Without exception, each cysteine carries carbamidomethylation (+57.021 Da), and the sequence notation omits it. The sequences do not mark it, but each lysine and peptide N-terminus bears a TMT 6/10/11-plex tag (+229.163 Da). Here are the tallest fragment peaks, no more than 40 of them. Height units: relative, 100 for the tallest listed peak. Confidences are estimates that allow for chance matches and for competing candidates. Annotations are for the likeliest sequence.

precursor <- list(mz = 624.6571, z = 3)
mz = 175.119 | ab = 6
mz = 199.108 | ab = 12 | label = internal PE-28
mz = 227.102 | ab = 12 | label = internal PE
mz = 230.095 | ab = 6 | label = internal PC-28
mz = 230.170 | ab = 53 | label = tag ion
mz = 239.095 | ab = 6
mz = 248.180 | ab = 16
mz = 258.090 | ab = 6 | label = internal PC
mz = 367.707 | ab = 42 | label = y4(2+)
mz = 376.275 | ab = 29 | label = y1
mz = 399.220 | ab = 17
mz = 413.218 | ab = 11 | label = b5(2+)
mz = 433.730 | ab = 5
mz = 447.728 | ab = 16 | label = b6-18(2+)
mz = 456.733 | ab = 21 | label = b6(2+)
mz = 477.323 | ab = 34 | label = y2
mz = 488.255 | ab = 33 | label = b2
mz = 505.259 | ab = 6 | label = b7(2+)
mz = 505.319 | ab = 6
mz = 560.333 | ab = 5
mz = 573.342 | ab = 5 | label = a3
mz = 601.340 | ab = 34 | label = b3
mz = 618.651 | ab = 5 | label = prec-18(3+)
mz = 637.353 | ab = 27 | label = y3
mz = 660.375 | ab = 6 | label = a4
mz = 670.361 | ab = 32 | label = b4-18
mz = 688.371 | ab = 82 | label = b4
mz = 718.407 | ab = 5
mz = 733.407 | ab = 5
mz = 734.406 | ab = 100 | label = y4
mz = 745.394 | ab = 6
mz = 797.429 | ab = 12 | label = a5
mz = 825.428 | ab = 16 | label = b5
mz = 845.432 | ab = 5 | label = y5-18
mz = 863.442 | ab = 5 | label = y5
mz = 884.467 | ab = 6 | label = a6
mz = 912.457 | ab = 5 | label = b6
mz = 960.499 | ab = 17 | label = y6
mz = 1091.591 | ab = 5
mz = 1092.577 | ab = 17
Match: EELSHSPEPCTK
Certainty: very strong
Mass error: -0.3 ppm; Share of listed intensity explained: 87%; Backbone bonds with an ion: 10 of 11; From protein: Lysine-specific demethylase 5C (KDM5C, P41229); Organism: Homo sapiens; Residues the ladder does not order: E1-E2

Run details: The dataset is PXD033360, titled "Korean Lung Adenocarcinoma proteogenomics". Species sampled: Homo sapiens. The enzyme used for digestion was trypsin. Acquired on Q Exactive with HCD.